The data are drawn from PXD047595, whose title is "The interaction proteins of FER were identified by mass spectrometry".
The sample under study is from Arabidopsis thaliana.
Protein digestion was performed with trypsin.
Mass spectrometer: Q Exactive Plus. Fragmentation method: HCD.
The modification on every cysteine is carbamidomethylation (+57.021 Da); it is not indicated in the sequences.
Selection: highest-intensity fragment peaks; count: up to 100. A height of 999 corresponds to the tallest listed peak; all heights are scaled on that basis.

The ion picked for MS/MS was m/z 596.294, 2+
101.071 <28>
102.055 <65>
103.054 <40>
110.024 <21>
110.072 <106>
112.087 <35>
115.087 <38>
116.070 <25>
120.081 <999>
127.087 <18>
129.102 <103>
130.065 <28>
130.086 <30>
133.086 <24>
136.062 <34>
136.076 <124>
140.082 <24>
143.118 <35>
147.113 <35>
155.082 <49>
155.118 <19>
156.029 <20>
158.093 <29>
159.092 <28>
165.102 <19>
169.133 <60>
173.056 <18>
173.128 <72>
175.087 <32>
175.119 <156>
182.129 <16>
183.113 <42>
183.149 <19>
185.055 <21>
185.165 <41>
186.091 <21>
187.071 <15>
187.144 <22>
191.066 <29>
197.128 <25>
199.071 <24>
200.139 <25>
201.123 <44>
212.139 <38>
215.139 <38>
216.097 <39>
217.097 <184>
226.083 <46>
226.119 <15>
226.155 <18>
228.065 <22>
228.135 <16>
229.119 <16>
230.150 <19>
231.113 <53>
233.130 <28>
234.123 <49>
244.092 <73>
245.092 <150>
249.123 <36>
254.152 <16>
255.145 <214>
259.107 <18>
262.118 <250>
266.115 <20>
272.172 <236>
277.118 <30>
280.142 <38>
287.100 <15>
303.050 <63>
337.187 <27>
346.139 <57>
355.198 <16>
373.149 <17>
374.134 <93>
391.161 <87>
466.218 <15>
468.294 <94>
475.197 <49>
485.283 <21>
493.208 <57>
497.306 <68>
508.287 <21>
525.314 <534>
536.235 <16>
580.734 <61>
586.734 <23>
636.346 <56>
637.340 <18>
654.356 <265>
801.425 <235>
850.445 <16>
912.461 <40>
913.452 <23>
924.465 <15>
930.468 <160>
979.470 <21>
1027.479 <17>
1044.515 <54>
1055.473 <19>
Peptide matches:
- FNEFEGPVPR	0.99
Calculated monoisotopic mass: 1190.5720 Da
Explained intensity: 65%
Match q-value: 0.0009
Measured neutral mass: 1190.573 Da
Stretches of unproven order: P7-V8
Annotated peaks: 175.119 is y1 +R; 272.172 is y2 +P; 468.294 is y4 +PV; 525.314 is y5 +G; 654.356 is y6 +E; 801.425 is y7 +F; 930.468 is y8 +E; 1044.515 is y9 +N; 262.118 is b2 +FN; 391.161 is b3 +E; 158.093 is y1-NH3; 255.145 is y2-NH3; 508.287 is y5-NH3; 636.346 is y6-H2O; 912.461 is y8-H2O; 1027.479 is y9-NH3; 245.092 is b2-NH3; 373.149 is b3-H2O; 374.134 is b3-NH3; 234.123 is a2; 127.087 is GP-CO internal; 155.082 is GP internal; 169.133 is PV-CO internal; 187.071 is EG internal; 197.128 is PV internal; 216.097 is NE-CO internal; 226.083 is NE-H2O internal; 244.092 is NE internal; 249.123 is EF-CO internal; 254.152 is GPV internal; 259.107 is EF-H2O internal; 277.118 is EF internal; 102.055 is E immonium; 112.087 is R-NH3 immonium; 120.081 is F immonium